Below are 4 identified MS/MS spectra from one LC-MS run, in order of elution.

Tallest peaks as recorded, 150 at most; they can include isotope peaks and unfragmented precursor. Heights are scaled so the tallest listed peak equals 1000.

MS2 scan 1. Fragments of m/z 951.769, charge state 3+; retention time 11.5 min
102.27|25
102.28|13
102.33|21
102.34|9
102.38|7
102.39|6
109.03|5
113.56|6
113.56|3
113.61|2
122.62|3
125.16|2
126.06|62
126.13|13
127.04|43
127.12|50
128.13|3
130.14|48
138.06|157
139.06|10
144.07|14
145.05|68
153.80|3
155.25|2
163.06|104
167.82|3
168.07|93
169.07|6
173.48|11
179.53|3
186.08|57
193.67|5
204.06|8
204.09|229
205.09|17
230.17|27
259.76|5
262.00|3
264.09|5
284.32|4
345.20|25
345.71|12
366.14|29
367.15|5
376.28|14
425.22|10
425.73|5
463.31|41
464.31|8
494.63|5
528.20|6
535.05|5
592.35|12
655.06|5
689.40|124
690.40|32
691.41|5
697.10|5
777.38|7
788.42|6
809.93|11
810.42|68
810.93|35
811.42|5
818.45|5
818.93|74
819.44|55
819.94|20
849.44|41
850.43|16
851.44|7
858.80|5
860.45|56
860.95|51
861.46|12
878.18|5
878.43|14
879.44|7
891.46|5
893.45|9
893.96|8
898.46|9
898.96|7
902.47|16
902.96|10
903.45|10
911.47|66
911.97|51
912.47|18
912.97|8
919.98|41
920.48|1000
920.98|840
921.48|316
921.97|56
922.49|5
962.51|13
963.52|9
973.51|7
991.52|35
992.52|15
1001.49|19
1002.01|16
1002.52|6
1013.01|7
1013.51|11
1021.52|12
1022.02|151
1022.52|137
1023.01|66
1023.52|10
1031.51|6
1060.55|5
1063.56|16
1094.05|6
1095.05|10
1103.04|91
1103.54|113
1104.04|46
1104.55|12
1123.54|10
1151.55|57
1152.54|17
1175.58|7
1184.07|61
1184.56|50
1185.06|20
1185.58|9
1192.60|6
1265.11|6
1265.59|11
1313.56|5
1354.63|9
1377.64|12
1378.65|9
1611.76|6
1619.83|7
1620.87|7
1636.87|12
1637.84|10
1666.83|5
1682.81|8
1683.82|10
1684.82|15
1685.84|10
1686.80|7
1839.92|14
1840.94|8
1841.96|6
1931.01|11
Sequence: (tmt)-TN(HexNAc2Hex5)ETLC(cam)PESK(tmt) 90%
Cleavages seen: 7 of 9; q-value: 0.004
Ion assignments: Y1++ at 920.48; Y1++ isotope at 920.98; Y1++ 2nd isotope at 921.48; ox HexNAc at 204.09; ox HexNAc fragment at 138.06; Y2++ at 1022.02; Y2++ isotope at 1022.52; y4+ at 689.40; Y3++ isotope at 1103.54; ox HexNAc-2H2O at 168.07; Y3++ at 1103.04; Y0++ at 818.93; Y2++ 2nd isotope at 1023.01; Y4++ at 1184.07; ox HexNAc-H2O at 186.08; Y1++ 3rd isotope at 921.97; Y0++ isotope at 819.44; reporter ion at 127.12; Y4++ isotope at 1184.56; reporter ion at 130.14; Y3++ 2nd isotope at 1104.04; y2+ at 463.31; y5+ at 849.44; y4+ isotope at 690.40; ox HexHexNAc at 366.14; intact tag at 230.17; y4++ at 345.20; Y4++ 2nd isotope at 1185.06; Y0++ 2nd isotope at 819.94; ox HexNAc isotope at 205.09; y7+ at 1063.56; y1+ at 376.28; Y1+ at 1839.92; ox HexNAc fragment at 144.07; y6+ at 962.51; reporter ion at 126.13; y4++ isotope at 345.71; y3+ at 592.35; Y0+ at 1636.87; ox HexNAc fragment isotope at 139.06; Y2++ 3rd isotope at 1023.52; y2+ isotope at 464.31; ox HexNAc-2H2O isotope at 169.07; y4+ 2nd isotope at 691.41; reporter ion at 128.13

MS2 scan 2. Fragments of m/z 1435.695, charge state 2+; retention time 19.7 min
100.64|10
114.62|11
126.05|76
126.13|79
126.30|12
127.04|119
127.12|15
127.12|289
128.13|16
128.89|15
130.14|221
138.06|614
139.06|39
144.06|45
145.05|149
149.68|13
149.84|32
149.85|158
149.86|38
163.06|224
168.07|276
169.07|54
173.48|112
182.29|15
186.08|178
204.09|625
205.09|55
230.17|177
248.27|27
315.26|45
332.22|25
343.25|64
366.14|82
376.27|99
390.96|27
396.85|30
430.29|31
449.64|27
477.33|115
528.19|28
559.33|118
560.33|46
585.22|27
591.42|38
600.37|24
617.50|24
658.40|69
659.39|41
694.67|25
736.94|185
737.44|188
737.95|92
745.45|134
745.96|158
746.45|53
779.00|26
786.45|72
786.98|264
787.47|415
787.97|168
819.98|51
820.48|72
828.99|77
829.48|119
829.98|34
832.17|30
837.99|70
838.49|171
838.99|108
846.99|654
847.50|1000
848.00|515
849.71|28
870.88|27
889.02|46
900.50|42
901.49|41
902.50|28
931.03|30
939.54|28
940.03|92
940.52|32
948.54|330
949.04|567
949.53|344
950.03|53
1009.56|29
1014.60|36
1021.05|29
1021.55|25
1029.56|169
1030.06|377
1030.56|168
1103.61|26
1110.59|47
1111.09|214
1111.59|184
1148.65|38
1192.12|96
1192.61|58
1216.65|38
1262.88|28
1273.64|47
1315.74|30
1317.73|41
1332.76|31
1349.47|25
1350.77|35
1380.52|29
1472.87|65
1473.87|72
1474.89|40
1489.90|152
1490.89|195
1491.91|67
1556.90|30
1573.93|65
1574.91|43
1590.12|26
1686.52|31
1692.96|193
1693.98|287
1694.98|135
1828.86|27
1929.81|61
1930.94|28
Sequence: (tmt)-LSEVQN(HexNAc2Hex6)LTK(tmt) as its M+2 isotope 90%
Cleavages seen: 8 of 8; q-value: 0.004
Ion assignments: Y1++ isotope at 847.50; Y1++ at 846.99; ox HexNAc at 204.09; ox HexNAc fragment at 138.06; Y2++ isotope at 949.04; Y1++ 2nd isotope at 848.00; Y3++ isotope at 1030.06; Y2++ 2nd isotope at 949.53; Y2++ at 948.54; reporter ion at 127.12; Y1+ isotope at 1693.98; ox HexNAc-2H2O at 168.07; reporter ion at 130.14; Y4++ isotope at 1111.09; Y1+ at 1692.96; Y4++ 2nd isotope at 1111.59; ox HexNAc-H2O at 186.08; intact tag at 230.17; Y3++ at 1029.56; Y3++ 2nd isotope at 1030.56; Y0++ isotope at 745.96; Y0+ at 1489.90; Y1+ 2nd isotope at 1694.98; Y0++ at 745.45; b3+ at 559.33; y2+ at 477.33; y1+ at 376.27; ox HexHexNAc at 366.14; reporter ion at 126.13; b5+ at 786.45; b4+ at 658.40; b1+ at 343.25; ox HexNAc isotope at 205.09; ox HexNAc-2H2O isotope at 169.07; Y0++ 2nd isotope at 746.45; Y2++ 3rd isotope at 950.03; Y4++ at 1110.59; b3+ isotope at 560.33; ox HexNAc fragment at 144.06; a1+ at 315.26; b6+ at 900.50; ox HexNAc fragment isotope at 139.06; b2+ at 430.29; ox Hex2HexNAc at 528.19; reporter ion at 128.13

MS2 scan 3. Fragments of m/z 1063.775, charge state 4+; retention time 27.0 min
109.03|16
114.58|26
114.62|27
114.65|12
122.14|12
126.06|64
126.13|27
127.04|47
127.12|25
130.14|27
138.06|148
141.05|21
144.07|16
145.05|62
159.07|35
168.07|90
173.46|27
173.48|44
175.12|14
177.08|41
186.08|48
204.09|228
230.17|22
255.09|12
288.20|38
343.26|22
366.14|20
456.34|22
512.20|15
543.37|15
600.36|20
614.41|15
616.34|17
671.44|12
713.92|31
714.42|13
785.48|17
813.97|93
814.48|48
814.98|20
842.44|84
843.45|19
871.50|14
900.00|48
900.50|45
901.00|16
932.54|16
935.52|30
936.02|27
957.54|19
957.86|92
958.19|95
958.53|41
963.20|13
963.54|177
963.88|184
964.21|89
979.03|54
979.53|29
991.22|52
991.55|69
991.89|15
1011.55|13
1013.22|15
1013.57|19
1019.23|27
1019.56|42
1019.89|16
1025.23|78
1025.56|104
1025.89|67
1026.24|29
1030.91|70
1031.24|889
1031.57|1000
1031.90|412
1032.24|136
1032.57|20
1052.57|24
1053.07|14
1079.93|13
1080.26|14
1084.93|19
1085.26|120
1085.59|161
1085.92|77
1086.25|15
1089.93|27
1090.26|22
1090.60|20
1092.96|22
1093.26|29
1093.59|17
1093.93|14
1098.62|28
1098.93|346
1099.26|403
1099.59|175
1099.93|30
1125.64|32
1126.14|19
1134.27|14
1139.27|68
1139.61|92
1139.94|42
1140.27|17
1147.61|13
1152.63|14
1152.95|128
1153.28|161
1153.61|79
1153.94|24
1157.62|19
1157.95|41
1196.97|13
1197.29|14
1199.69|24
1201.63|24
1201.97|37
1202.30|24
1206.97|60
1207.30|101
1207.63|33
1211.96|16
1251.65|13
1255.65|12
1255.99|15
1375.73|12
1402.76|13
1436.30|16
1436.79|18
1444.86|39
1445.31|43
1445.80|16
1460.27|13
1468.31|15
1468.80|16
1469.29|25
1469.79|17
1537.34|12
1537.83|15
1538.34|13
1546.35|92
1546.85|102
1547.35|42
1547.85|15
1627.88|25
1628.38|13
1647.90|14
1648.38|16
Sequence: (tmt)-LLSAGN(HexNAc2Hex5Fuc1)FSAGDTVNIK(tmt)PEQAELR as its M+1 isotope 90%
Cleavages seen: 17 of 22; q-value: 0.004
Ion assignments: Y1+++ isotope at 1031.57; Y1+++ at 1031.24; Y1+++ 2nd isotope at 1031.90; Y2+++ isotope at 1099.26; Y2+++ at 1098.93; ox HexNAc at 204.09; Y0+++ isotope at 963.88; Y0+++ at 963.54; Y2+++ 2nd isotope at 1099.59; Y3+++ isotope at 1153.28; ox HexNAc fragment at 138.06; Y1+++ 3rd isotope at 1032.24; Y3+++ at 1152.95; Y1++ isotope at 1546.85; Y4+++ isotope at 1207.30; y12++ at 813.97; Y1++ at 1546.35; ox HexNAc-2H2O at 168.07; Y0+++ 2nd isotope at 964.21; y7+ at 842.44; Y3+++ 2nd isotope at 1153.61; Y4+++ at 1206.97; y16++ at 979.03; y12++ isotope at 814.48; y14++ at 900.00; ox HexNAc-H2O at 186.08; y14++ isotope at 900.50; Y1++ 2nd isotope at 1547.35; y2+ at 288.20; Y4+++ 2nd isotope at 1207.63; y10++ at 713.92; y15++ at 935.52; Y2+++ 3rd isotope at 1099.93; y16++ isotope at 979.53; y15++ isotope at 936.02; reporter ion at 126.13; reporter ion at 130.14; reporter ion at 127.12; Y3+++ 3rd isotope at 1153.94; y17++ at 1052.57; y8+ at 1199.69; b1+ at 343.26; b2+ at 456.34; intact tag at 230.17; ox HexHexNAc at 366.14; y12++ 2nd isotope at 814.98; y8++ at 600.36; y7+ isotope at 843.45; b6+ at 785.48; y5+ at 616.34; y14++ 2nd isotope at 901.00; b7+ at 932.54; ox HexNAc fragment at 144.07; b3+ at 543.37; Y1++ 3rd isotope at 1547.85; b4+ at 614.41; ox HexHexNAcFuc at 512.20; Y2++ at 1647.90; y17++ isotope at 1053.07; y1+ at 175.12; Y1+Fuc+++ isotope at 1080.26; y13++ at 871.50; Y1+Fuc+++ at 1079.93; y10++ isotope at 714.42; b5+ at 671.44

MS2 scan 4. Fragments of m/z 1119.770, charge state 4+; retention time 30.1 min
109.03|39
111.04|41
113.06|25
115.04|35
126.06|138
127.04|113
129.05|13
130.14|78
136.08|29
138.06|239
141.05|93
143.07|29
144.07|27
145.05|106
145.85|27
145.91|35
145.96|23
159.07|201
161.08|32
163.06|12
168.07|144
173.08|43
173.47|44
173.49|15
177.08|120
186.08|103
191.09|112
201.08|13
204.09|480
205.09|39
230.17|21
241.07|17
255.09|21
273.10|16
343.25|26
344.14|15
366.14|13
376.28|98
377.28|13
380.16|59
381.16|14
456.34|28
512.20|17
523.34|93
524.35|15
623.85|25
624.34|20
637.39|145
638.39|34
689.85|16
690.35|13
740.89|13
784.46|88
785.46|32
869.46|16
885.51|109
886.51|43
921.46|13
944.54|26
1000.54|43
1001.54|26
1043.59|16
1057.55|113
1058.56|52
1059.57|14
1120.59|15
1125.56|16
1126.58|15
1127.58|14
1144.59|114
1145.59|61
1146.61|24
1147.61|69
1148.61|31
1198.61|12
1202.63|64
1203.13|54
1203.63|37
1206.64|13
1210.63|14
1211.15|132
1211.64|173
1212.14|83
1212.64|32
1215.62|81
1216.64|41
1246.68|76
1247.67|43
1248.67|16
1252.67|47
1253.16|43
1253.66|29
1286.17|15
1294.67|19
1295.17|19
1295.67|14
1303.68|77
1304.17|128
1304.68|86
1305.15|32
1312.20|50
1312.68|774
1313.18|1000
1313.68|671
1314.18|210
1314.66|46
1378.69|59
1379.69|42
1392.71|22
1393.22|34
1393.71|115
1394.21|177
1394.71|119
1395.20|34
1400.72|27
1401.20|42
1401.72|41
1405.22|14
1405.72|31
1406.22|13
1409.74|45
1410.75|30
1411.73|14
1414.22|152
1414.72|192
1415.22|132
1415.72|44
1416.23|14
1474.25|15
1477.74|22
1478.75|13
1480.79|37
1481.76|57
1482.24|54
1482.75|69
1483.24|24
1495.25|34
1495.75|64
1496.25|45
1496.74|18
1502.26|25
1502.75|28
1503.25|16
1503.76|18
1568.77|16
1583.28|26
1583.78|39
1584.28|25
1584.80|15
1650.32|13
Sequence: (tmt)-LLGN(HexNAc7Hex3Fuc1)TTDVYASGDTFNFK(tmt) as its M+1 isotope 90%
Cleavages seen: 13 of 17; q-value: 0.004
Ion assignments: Y1++ isotope at 1313.18; Y1++ at 1312.68; Y1++ 2nd isotope at 1313.68; ox HexNAc at 204.09; ox HexNAc fragment at 138.06; Y1++ 3rd isotope at 1314.18; Y2++ isotope at 1414.72; Y0++ isotope at 1211.64; Y2++ at 1414.22; y3+ at 637.39; ox HexNAc-2H2O at 168.07; Y2++ 2nd isotope at 1415.22; Y0++ at 1211.15; y8+ at 1144.59; y7+ at 1057.55; y5+ at 885.51; ox HexNAc-H2O at 186.08; y1+ at 376.28; y2+ at 523.34; y4+ at 784.46; Y0++ 2nd isotope at 1212.14; y9+ at 1215.62; reporter ion at 130.14; Y3++ isotope at 1495.75; y8+ isotope at 1145.59; y10+ at 1378.69; y7+ isotope at 1058.56; Y3++ 2nd isotope at 1496.25; Y2++ 3rd isotope at 1415.72; y6+ at 1000.54; y5+ isotope at 886.51; y10+ isotope at 1379.69; ox HexNAc isotope at 205.09; Y3++ at 1495.25; y3+ isotope at 638.39; y4+ isotope at 785.46; Y0++ 3rd isotope at 1212.64; Y immonium at 136.08; b2+ at 456.34; ox HexNAc fragment at 144.07; b7+ at 944.54; b1+ at 343.25; y6+ isotope at 1001.54; y11+ at 1477.74; intact tag at 230.17; Y3++ 3rd isotope at 1496.74; ox HexHexNAcFuc at 512.20; b8+ at 1043.59; y10++ at 689.85; y8-H2O+ at 1126.58; y2+ isotope at 524.35; y7+ 2nd isotope at 1059.57; y8-H2O+ isotope at 1127.58; y11+ isotope at 1478.75; y1+ isotope at 377.28; b9+ at 1206.64; y10++ isotope at 690.35; ox HexHexNAc at 366.14; y9-NH3+ at 1198.61

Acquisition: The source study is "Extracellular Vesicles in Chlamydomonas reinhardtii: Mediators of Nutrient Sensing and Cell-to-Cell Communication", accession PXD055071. In terms of species, the sample is from Chlamydomonas reinhardtii. Sample details: material: extracellular vesicles from culture medium. The proteins underwent trypsin digestion. Spectra were recorded on Orbitrap Fusion using HCD fragmentation.